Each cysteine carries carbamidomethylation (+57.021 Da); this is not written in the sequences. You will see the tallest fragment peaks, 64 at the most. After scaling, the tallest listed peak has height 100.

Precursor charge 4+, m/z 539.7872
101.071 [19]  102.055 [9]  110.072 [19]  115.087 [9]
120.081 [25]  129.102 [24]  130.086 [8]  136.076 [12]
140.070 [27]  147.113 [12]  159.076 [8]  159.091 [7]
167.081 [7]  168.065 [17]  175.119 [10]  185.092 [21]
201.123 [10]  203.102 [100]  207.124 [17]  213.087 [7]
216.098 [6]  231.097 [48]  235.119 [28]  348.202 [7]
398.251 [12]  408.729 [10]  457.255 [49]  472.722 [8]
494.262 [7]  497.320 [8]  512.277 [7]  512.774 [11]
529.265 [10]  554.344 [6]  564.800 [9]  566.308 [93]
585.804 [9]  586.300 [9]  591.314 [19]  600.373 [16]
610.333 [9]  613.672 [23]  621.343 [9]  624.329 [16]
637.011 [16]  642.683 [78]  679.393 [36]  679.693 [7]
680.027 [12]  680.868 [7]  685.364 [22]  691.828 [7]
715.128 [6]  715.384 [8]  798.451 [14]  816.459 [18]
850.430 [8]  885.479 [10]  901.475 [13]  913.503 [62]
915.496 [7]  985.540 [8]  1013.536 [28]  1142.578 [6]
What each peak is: 175.119 y1 +R, 566.308 y4 +PFF, 679.393 y5 +L, 816.459 y6 +H, 408.729 y6(2+), 913.503 y7 +P, 457.255 y7(2+), 564.800 y9(2+) +SQ, 621.343 y10(2+) +L, 613.672 y16(3+), 642.683 y17(3+) +S, 231.097 b2 +TE, 512.774 y8-17(2+), 213.087 b2-18, 203.102 a2, 167.081 internal-SP-18, 185.092 internal-SP, 201.123 internal-LS, 207.124 internal-PH-28, 216.098 internal-SQ, 235.119 internal-PH, 348.202 internal-PHL, 101.071 Q immonium, 102.055 E immonium, 110.072 H immonium, 120.081 F immonium
Possible peptides:
- TESPRTSGVLSQPHLPFFR [0.99]
Molecular formula: C97H150N28O28 | Theoretical neutral mass: 2155.1174 Da | Mass error: +1.0 ppm | Backbone bonds with an ion: 9 of 18 | Protein match: Dual specificity mitogen-activated protein kinase kinase 7 (MAP2K7, O14733) | Location: 401-419 | Measured neutral mass: 2155.120 Da

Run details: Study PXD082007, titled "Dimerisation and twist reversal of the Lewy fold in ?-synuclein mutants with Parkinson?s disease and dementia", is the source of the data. Material from Homo sapiens was analysed. The sample: material: brain; extract: sarkosyl-insoluble fraction; clinical group: Parkinson's disease; method: label-free LC-MS/MS, Q Exactive Plus. Proteolysis was carried out with trypsin. How were the ions fragmented? By HCD.